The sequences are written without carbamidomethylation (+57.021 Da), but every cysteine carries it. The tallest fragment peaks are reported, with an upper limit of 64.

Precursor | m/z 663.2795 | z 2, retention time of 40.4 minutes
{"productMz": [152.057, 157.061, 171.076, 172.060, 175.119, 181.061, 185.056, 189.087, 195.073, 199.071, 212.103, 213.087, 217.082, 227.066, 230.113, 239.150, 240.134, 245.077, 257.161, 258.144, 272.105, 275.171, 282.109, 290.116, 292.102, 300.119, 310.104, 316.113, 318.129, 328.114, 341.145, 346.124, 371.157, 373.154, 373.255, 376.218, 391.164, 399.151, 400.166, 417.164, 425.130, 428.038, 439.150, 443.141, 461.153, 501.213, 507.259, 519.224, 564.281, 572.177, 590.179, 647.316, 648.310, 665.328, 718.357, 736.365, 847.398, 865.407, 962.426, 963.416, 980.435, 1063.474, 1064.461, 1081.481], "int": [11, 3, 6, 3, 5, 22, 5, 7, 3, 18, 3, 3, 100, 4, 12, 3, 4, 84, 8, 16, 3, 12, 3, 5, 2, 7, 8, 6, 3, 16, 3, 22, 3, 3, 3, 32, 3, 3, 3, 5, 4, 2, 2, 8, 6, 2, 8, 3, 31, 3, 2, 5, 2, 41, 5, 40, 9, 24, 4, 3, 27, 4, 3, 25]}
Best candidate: DETDEATGMTQK
Posterior probability: 99%
PTMs: none; Formula: C51H84N14O25S; Theoretical neutral mass: 1324.5453 Da; Cleavages seen: 9 of 11; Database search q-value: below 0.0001; From protein: DNA-directed RNA polymerase subunit beta' (rpoC, Q5LMQ6); Protein positions: 1044-1055; Taxon: Ruegeria pomeroyi; Residues whose order the peaks leave open: D1-E2, Q11-K12
Peak assignments:
275.17	y2
376.22	y3
507.26	y4
564.28	y5
665.33	y6
736.37	y7
865.41	y8
980.44	y9
1081.48	y10
245.08	b2
346.12	b3
461.15	b4
257.16	y2-H2O
258.14	y2-NH3
647.32	y6-H2O
718.36	y7-H2O
847.40	y8-H2O
962.43	y9-H2O
963.42	y9-NH3
1063.47	y10-H2O
1064.46	y10-NH3
227.07	b2-H2O
328.11	b3-H2O
443.14	b4-H2O
572.18	b5-H2O
217.08	a2
318.13	a3
212.10	int(TQ-H2O)
230.11	int(TQ)
272.11	int(TGM-H2O)
290.12	int(TGM)
316.11	int(DEA)
391.16	int(TGMT)
417.16	int(TDEA)

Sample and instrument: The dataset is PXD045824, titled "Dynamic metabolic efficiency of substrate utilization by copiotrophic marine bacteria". Organisms in this study: Alteromonas macleodii and Ruegeria pomeroyi DSS-3. Experimental condition: strain: DSS-3; material: cells; medium: glucose + acetate. The digestion used trypsin. Which instrument? Orbitrap Fusion.